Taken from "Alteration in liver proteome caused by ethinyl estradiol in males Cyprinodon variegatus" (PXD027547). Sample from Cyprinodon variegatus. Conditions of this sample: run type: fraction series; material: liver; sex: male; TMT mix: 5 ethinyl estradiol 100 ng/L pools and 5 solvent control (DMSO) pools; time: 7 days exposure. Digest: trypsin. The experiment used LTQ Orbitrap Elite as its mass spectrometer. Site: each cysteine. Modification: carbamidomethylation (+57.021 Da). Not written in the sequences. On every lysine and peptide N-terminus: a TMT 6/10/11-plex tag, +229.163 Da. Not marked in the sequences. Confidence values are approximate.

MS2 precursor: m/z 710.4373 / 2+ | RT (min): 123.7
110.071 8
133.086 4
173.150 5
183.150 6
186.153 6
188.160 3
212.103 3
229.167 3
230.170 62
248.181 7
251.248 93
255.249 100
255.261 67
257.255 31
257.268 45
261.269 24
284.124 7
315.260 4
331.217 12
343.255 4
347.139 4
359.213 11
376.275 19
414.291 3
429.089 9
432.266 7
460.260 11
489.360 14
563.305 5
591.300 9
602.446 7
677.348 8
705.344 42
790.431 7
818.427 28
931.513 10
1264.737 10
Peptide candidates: {"ETMNLILK": "99%"}
Formula: C58[13C]8H116N12[15N]2O17S | Error: +2.0 ppm | Matched intensity: 37% | Backbone bonds with an ion: 7 of 7 | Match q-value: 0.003 | Measured neutral mass: 1418.860 Da | Residues whose order the peaks leave open: none
Ion assignments:
376.275,y1
489.360,y2
602.446,y3
359.213,b1
460.260,b2
591.300,b3
705.344,b4
818.427,b5
931.513,b6
331.217,a1
432.266,a2
563.305,a3
677.348,a4
790.431,a5
347.139,int. TMN
230.170,tag ion